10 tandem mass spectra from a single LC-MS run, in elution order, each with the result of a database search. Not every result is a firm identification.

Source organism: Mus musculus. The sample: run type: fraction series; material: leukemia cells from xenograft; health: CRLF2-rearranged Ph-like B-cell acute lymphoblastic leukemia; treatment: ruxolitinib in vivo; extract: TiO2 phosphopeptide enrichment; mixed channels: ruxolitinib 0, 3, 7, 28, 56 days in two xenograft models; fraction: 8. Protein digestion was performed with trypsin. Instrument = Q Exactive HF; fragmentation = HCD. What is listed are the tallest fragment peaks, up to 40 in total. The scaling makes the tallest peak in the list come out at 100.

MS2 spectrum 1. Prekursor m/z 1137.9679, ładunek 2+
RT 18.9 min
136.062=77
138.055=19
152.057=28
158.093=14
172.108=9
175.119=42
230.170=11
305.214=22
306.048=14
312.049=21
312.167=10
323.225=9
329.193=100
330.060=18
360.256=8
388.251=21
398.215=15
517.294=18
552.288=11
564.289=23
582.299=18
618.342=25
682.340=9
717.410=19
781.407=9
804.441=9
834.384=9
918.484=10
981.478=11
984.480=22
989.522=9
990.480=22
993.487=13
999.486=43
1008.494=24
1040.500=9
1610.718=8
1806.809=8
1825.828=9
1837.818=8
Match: [TMTpro]-M[Oxidation]ETVS[Phospho]NASSSSNPSS[Phospho]PGR (35%) / [TMTpro]-M[Oxidation]ETVSNAS[Phospho]SSSNPSS[Phospho]PGR (15%) / [TMTpro]-M[Oxidation]ETVSNASS[Phospho]SSNPSS[Phospho]PGR (10%) / [TMTpro]-M[Oxidation]ETVSNASSS[Phospho]SNPSS[Phospho]PGR (10%)
The peaks do not settle the modification site.
Neutral mass: 2273.921 Da
Labelled peaks (top candidate): 175.12 y1, 329.19 y3, 682.34 b3, 781.41 b4, 158.09 y1-NH3, 312.17 y3-NH3, 398.22 y4-H3PO4, 582.30 y6-H3PO4, 517.29 b2-CH4SO, 618.34 b3-CH4SO, 717.41 b4-CH4SO, 305.21 tag ion

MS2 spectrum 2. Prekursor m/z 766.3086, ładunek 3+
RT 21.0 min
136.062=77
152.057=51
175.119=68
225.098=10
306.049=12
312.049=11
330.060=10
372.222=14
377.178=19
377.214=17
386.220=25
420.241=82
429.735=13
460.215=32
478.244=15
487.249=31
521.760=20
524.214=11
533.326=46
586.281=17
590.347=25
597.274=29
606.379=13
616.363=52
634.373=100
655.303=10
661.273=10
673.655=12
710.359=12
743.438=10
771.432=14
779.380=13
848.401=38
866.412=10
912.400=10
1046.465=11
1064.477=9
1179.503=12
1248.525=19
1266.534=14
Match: [TMTpro]-DLTHSDS[Phospho]ESS[Phospho]LHM[Oxidation]SDR (55%) / [TMTpro]-DLTHSDS[Phospho]ES[Phospho]SLHM[Oxidation]SDR (30%) / [TMTpro]-DLTHS[Phospho]DSESS[Phospho]LHM[Oxidation]SDR (5%)
The peaks do not settle the modification site.
Source protein: Stromal interaction molecule 1 (Stim1, P70302)
Position in protein: 515-530
Protein's organism: Mus musculus
Neutral mass: 2295.904 Da
Labelled peaks (top candidate): 175.12 y1, 377.18 y3, 524.21 y4, 661.27 y5, 420.24 b1, 533.33 b2, 634.37 b3, 771.43 b4, 386.22 b4 2+, 429.74 b5 2+, 487.25 b6 2+, 460.22 y4-CH4SO, 597.27 y5-CH4SO, 710.36 y6-CH4SO, 616.36 b3-H2O, 377.21 b4-H2O 2+, 478.24 b6-H2O 2+, 521.76 b7-H3PO4 2+, 586.28 b8-H3PO4 2+, 606.38 a3, 743.44 a4, 225.10 int. HS

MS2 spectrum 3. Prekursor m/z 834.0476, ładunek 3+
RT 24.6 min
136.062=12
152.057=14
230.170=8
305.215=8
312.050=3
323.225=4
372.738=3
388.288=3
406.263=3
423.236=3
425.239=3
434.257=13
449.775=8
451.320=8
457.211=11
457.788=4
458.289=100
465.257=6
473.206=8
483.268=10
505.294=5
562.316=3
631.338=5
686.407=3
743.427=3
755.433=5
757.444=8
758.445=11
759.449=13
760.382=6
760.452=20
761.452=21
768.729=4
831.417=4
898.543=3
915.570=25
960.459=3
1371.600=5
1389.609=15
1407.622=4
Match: [TMTpro]-EAGS[Phospho]EAES[Phospho]SSADPGPGRK[TMTpro] (35%) / [TMTpro]-EAGS[Phospho]EAESSS[Phospho]ADPGPGRK[TMTpro] (35%) / [TMTpro]-EAGS[Phospho]EAESS[Phospho]SADPGPGRK[TMTpro] (25%)
The peaks do not settle the modification site.
Source protein: Ribosomal RNA processing protein 1 homolog A (Rrp1, P56183)
Position in protein: 431-448
Protein's organism: Mus musculus
Neutral mass: 2499.121 Da
Labelled peaks (top candidate): 451.32 y1, 915.57 y6, 458.29 y6 2+, 434.26 b1, 505.29 b2, 562.32 b3, 372.74 y4-NH3 2+, 898.54 y6-NH3, 449.78 y6-NH3 2+, 631.34 b4-H3PO4, 760.38 b5-H3PO4, 831.42 b6-H3PO4, 960.46 b7-H3PO4, 406.26 a1, 465.26 int. PGPGR, 305.22 tag ion

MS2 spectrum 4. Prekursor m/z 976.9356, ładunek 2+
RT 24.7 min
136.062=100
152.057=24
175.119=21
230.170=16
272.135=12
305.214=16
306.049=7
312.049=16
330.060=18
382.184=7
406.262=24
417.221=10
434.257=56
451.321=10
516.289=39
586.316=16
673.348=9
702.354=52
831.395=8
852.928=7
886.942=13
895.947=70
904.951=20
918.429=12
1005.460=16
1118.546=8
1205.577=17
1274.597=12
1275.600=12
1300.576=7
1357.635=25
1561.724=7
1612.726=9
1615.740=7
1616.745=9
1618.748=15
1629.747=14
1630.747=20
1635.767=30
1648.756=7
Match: [TMTpro]-EM[Oxidation]S[Phospho]SLSSEGEVQNR (95%)
Bonds covered: 10 of 13
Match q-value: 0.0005
Source protein: ATP-binding cassette sub-family C member 3 (Abcc3, B2RX12)
Position in protein: 901-914
Protein's organism: Mus musculus
Neutral mass: 1951.857 Da
Order not shown by the fragments: M2-S3, G9-E10, Q12-N13
Labelled peaks: 175.12 y1, 417.22 y3, 516.29 y4, 702.35 y6, 831.40 y7, 918.43 y8, 1005.46 y9, 1118.55 y10, 1205.58 y11, 434.26 b1, 272.14 y2-NH3, 1274.60 y12-H3PO4, 406.26 a1, 305.21 tag ion, 1275.60 y12-H3PO4 M+1

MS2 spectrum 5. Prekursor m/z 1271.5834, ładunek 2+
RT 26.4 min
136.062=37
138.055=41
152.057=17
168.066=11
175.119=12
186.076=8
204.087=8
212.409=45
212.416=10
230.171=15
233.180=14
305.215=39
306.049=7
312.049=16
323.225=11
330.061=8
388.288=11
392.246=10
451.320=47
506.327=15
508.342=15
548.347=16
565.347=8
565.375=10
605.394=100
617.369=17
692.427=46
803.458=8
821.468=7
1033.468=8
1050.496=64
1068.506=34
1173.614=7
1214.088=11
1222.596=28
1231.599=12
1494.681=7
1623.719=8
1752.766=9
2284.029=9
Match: [TMTpro]-SRSTC[Carbamidomethyl]GDS[Phospho]EVEEESPGK[TMTpro] (60%) / [TMTpro]-SRS[Phospho]TC[Carbamidomethyl]GDSEVEEESPGK[TMTpro] (35%)
The peaks do not settle the modification site.
Source protein: Bromodomain-containing protein 1 (Brd1, G5E8P1)
Position in protein: 801-817
Protein's organism: Mus musculus
Neutral mass: 2541.152 Da
Labelled peaks (top candidate): 451.32 y1, 508.34 y2, 605.39 y3, 692.43 y4, 821.47 y5, 392.25 b1, 548.35 b2, 1068.51 b7, 803.46 y5-H2O, 617.37 b3-H2O, 1050.50 b7-H2O, 1494.68 b11-H3PO4, 1623.72 b12-H3PO4, 1752.77 b13-H3PO4, 1222.60 prec-H3PO4 2+, 305.22 tag ion

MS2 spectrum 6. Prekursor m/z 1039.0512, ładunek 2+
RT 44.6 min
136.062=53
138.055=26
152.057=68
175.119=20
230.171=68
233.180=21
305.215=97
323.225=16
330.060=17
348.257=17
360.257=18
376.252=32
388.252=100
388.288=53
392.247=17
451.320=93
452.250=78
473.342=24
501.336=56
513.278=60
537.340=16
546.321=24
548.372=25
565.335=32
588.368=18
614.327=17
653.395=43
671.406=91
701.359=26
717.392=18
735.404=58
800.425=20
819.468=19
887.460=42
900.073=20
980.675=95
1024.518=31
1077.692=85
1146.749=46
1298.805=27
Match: [TMTpro]-M[Oxidation]IST[Phospho]PS[Phospho]PK[TMTpro]K[TMTpro] (85%) / [TMTpro]-M[Oxidation]IS[Phospho]TPS[Phospho]PK[TMTpro]K[TMTpro] (10%)
The peaks do not settle the modification site.
Bonds covered: 4 of 8
Source protein: Nuclear cap-binding protein subunit 3 (Ncbp3, Q8BZR9)
Position in protein: 405-413
Protein's organism: Mus musculus
Neutral mass: 2076.088 Da
Order not shown by the fragments: S3-S6, P7-K8
Labelled peaks (top candidate): 451.32 y1, 980.68 y3, 452.25 b1, 565.34 b2, 1146.75 y5-H3PO4, 501.34 b2-CH4SO, 588.37 b3-CH4SO, 735.40 b4-H3PO4, 537.34 a2, 305.22 tag ion

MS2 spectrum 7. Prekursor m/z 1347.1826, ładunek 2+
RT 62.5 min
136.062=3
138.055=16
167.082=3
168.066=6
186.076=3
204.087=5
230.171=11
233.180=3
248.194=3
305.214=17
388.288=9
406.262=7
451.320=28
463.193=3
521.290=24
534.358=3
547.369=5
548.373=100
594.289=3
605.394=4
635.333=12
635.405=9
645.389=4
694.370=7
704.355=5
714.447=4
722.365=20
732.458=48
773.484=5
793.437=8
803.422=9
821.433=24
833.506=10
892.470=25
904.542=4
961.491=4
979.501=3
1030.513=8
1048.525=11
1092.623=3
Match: [TMTpro]-TDNSVASS[Phospho]PSSAISTATPSPK[TMTpro] (80%) / [TMTpro]-TDNSVASSPSS[Phospho]AISTATPSPK[TMTpro] (10%) / [TMTpro]-TDNSVASSPS[Phospho]SAISTATPSPK[TMTpro] (5%)
The peaks do not settle the modification site.
Source protein: Lysine-specific demethylase 6A (Kdm6a, O70546)
Position in protein: 811-831
Protein's organism: Mus musculus
Neutral mass: 2692.351 Da
Labelled peaks (top candidate): 451.32 y1, 548.37 y2, 635.41 y3, 732.46 y4, 833.51 y5, 904.54 y6, 1092.62 y8, 406.26 b1, 521.29 b2, 635.33 b3, 722.37 b4, 821.43 b5, 892.47 b6, 979.50 b7, 714.45 y4-H2O, 704.36 b4-H2O, 803.42 b5-H2O, 961.49 b7-H2O, 1048.53 b8-H3PO4, 694.37 a4, 793.44 a5, 305.21 tag ion

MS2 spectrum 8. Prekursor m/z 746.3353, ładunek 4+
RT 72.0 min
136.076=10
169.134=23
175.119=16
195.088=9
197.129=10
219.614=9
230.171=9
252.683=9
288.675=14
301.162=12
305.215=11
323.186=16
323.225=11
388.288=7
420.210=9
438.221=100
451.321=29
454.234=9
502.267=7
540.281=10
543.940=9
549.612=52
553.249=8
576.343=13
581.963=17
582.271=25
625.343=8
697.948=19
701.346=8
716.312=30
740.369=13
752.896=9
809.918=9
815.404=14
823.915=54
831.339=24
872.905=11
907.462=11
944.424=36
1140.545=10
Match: [TMTpro]-RDS[Phospho]FDDRGPSLNPVLDYDHGS[Phospho]R (99%)
Bonds covered: 3 of 21
Neutral mass: 2981.312 Da
Order not shown by the fragments: R1-D2, S3-N12, P13-S21
Labelled peaks: 175.12 y1, 576.34 b2, 288.68 b2 2+, 872.91 b12 2+, 582.27 b12 3+, 301.16 y3-H3PO4, 438.22 y4-H3PO4, 219.61 y4-H3PO4 2+, 553.25 y5-H3PO4, 716.31 y6-H3PO4, 831.34 y7-H3PO4, 944.42 y8-H3PO4, 1140.55 y10-H3PO4, 323.19 b3-H3PO4 2+, 907.46 b5-H3PO4, 454.23 b5-H3PO4 2+, 823.92 b12-H3PO4 2+, 169.13 int. PV-CO, 195.09 int. HG, 197.13 int. PV, 136.08 Imm-Y, 305.22 tag ion

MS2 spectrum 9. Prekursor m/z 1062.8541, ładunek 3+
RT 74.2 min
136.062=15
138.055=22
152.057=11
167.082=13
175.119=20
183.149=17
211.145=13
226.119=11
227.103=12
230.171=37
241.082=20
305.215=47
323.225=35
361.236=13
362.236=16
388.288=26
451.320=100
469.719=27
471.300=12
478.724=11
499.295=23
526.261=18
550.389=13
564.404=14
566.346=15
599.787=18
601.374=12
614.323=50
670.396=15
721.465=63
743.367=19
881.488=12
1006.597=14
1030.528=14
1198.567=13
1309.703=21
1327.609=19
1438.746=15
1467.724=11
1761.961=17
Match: [TMTpro]-GHDEGS[Phospho]SLEEPLIESSEVADNRK[TMTpro] (50%) / [TMTpro]-GHDEGSS[Phospho]LEEPLIESSEVADNRK[TMTpro] (50%)
The peaks do not settle the modification site.
Source protein: Zinc finger protein Helios (Ikzf2, P81183)
Position in protein: 73-95
Protein's organism: Mus musculus
Neutral mass: 3185.540 Da
Labelled peaks (top candidate): 451.32 y1, 721.47 y3, 361.24 y3 2+, 1006.60 y6, 1309.70 y9, 1438.75 y10, 1761.96 y13, 881.49 y13 2+, 362.24 b1, 499.30 b2, 614.32 b3, 743.37 b4, 478.72 b7-H3PO4 2+, 1198.57 b9-H3PO4, 599.79 b9-H3PO4 2+, 1327.61 b10-H3PO4, 471.30 a2, 183.15 int. PL-CO, 211.15 int. PL, 227.10 int. EP, 305.22 tag ion

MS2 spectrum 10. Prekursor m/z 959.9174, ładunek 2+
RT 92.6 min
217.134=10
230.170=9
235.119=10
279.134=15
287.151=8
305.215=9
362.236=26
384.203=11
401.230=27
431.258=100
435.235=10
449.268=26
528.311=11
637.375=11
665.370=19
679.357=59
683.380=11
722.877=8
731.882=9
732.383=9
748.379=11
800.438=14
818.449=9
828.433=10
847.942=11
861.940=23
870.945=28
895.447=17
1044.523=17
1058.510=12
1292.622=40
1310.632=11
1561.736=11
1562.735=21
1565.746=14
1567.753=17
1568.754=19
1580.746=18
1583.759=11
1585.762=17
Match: [TMTpro]-GS[Phospho]PHYFS[Phospho]PFRPY (99%)
Bonds covered: 4 of 11
Source protein: Serine/arginine-rich splicing factor 9 (Srsf9, Q9D0B0)
Position in protein: 211-222
Protein's organism: Mus musculus
Neutral mass: 1917.820 Da
Order not shown by the fragments: S2-S7, P8-F9, P11-Y12
Labelled peaks: 279.13 y2, 435.24 y3, 679.36 y5, 362.24 b1, 748.38 y6-H3PO4, 895.45 y7-H3PO4, 1058.51 y8-H3PO4, 1292.62 y10-H3PO4, 431.26 b2-H3PO4, 528.31 b3-H3PO4, 665.37 b4-H3PO4, 828.43 b5-H3PO4, 235.12 int. PH, 401.23 int. PFR, 305.22 tag ion